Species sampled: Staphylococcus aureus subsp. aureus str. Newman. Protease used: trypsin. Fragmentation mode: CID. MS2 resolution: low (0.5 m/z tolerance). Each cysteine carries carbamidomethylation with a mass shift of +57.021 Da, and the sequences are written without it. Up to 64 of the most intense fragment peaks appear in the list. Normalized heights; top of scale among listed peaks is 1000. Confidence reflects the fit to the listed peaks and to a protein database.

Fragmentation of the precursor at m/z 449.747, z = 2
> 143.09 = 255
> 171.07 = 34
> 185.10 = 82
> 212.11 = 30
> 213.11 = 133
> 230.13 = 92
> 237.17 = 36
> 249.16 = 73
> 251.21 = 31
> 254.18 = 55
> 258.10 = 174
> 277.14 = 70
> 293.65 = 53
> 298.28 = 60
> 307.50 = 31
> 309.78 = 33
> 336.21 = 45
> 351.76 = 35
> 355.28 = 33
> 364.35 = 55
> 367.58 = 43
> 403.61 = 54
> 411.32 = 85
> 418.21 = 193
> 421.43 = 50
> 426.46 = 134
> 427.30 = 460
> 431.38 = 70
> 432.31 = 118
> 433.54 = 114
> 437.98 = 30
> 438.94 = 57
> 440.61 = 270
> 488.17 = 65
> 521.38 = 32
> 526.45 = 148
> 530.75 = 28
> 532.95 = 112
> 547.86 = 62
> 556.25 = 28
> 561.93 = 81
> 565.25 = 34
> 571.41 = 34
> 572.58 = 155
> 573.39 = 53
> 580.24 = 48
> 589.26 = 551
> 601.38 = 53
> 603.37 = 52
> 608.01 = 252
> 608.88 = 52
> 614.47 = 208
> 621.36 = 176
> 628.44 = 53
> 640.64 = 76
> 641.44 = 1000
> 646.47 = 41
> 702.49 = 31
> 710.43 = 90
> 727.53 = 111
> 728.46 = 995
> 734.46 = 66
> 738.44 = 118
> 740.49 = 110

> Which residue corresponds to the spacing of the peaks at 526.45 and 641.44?
That is a gap of 114.99, so it matches aspartate (D) (residue mass 115.03).

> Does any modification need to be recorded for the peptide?
Yes. Mods: a heavy SILAC label on R8.

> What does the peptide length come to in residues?
It contains 8 residues.

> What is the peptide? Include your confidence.
GISDIDLR[+10.0083], probability 95%

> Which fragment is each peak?
a2 at 143.09; b2 at 171.07; y1 at 185.10; a3 at 230.13; b3 at 258.10; y2 at 298.28; b4-18 at 355.28; prec-18^2+ at 440.61; y4 at 526.45; b6 at 601.38; y5 at 641.44; y6-18 at 710.43; y6 at 728.46